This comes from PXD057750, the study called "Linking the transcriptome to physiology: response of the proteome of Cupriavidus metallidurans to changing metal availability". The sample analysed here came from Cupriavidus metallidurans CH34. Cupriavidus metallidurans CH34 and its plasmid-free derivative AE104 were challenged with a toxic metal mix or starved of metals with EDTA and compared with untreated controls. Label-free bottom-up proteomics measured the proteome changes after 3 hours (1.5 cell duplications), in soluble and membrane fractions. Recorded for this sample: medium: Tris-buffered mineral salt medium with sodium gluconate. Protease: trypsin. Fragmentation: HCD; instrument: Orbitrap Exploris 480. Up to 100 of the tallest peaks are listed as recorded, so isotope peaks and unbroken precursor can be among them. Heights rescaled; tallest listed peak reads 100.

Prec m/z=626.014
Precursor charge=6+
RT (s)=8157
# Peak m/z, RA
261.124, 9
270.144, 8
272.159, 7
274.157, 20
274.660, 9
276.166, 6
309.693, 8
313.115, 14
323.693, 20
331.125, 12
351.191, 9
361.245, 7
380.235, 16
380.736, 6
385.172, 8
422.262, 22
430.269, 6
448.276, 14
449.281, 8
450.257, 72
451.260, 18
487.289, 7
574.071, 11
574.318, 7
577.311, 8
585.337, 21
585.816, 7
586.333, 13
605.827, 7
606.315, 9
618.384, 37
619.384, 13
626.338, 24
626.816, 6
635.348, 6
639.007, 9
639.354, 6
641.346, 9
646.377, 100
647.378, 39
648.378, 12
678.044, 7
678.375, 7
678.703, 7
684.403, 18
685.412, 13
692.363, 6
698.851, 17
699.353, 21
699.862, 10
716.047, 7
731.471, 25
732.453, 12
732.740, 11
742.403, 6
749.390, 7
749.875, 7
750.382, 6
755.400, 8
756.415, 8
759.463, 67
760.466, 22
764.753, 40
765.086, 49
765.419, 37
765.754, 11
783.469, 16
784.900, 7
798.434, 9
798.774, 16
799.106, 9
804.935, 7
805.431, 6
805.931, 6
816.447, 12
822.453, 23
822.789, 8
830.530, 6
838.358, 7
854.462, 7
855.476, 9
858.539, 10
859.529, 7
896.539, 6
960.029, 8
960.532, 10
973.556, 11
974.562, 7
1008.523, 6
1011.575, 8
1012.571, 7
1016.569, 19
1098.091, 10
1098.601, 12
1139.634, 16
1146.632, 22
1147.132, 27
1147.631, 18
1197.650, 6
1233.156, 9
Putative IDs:
#1 RHGVPVIVDNTVATPYLLRPFEHGADIVVHSLTK, 99%
Calculated mass: 3750.0369 Da; Taxon: Cupriavidus metallidurans; Measured neutral mass: 3750.040 Da
Fragment assignments: 646.377 [b6], 450.257 [b4], 759.463 [b7], 765.086 [y20+++ 13C], 764.753 [y20+++], 647.378 [b6 13C], 765.419 [y20+++ 13C2], 618.384 [a6], 1147.132 [y20++ 13C], 731.471 [a7], 760.466 [b7 13C], 422.262 [a4], 1146.632 [y20++], 585.337 [y5], 274.157 [b5++], 323.693 [b6++], 1016.569 [y18++], 451.260 [b4 13C], 1147.631 [y20++ 13C2], 684.403 [y6], 783.469 [y7], 1139.634 [y11], 380.235 [b7++], 798.774 [y21+++ 13C], 448.276 [y4], 313.115 [DNT-H2O internal], 619.384 [a6 13C], 685.412 [y6 13C], 331.125 [DNT internal], 1098.601 [y19++ 13C], 648.378 [b6 13C2], 973.556 [b9], 765.754 [y20+++ 13C3], 960.532 [y17++ 13C], 1098.091 [y19++], 858.539 [b8], 261.124 [PY internal], 798.434 [y21+++], 799.106 [y21+++ 13C2], 351.191 [b3], 274.660 [b5++ 13C], 270.144 [ATP internal], 960.029 [y17++], 449.281 [y4 13C], 1011.575 [y9], 487.289 [b9++], 272.159 [TVA internal], 585.816 [b11-H2O++], 678.703 [y18+++ 13C2], 678.044 [y18+++], 361.245 [y3], 974.562 [b9 13C], 1012.571 [y9 13C], 678.375 [y18+++ 13C], 896.539 [y8], 830.530 [a8], 380.736 [b7++ 13C], 430.269 [y4-H2O], 635.348 [b12-H2O++]